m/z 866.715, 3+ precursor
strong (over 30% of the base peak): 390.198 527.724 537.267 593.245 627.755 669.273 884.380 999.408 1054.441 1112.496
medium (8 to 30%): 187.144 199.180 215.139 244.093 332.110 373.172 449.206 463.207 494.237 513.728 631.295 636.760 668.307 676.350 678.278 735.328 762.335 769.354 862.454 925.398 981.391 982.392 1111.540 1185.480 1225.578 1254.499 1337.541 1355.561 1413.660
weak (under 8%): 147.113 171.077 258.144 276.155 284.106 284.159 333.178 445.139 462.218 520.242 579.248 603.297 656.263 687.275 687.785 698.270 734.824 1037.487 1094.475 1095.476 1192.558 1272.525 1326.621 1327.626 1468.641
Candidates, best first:
- DAGIHHMYEMSTLIDDTMFNEK (high)
Modified residues: none | Chemical formula: C111H168N28O38S3 | Cleavages seen: 18 of 21 | Protein match: Citrate synthase (B9G79_15575, A0A1Z3NBN3) | Location: 288-309 | Species: Bdellovibrio bacteriovorus | Measured neutral mass: 2597.123 Da | Order taken from the database: D1-G3, I4-H5
Peak annotations: y1 = 147.113, internal-TL-CO = 187.144, internal-TL = 215.139, b3 = 244.093, y2-H2O = 258.144, y2 = 276.155, internal-DDT = 332.110, y3-NH3 = 373.172, y3 = 390.198, b8(2+) = 463.207, b5 = 494.237, y4-NH3 = 520.242, b9(2+) = 527.724, y4 = 537.267, b10(2+) = 593.245, a6 = 603.297, b11-H2O(2+) = 627.755, b6 = 631.295, b11(2+) = 636.760, y5 = 668.307, b12-H2O(2+) = 678.278, b13-H2O(2+) = 734.824, b13-H2O(2+) 13C = 735.328, b7 = 762.335, y6 = 769.354, y7 = 884.380, b8 = 925.398, y8-H2O = 981.391, y8-H2O 13C = 982.392, y8 = 999.408, b9 = 1054.441, y9-H2O = 1094.475, y9-NH3 = 1095.476, y9 = 1112.496, b10 = 1185.480, y10 = 1225.578, b11-H2O = 1254.499, b11 = 1272.525, y11 = 1326.621, y11 13C = 1327.626, b12-H2O = 1355.561, y12 = 1413.660, b13-H2O = 1468.641

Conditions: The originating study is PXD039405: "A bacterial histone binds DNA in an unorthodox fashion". Experimental condition: organism: Bdellovibrio bacteriovorus; material: cells; extract: whole cell extract; method: Q Exactive, HCD, 120 min gradient. The protein sample was treated with trypsin for digestion. Fragmentation used: HCD.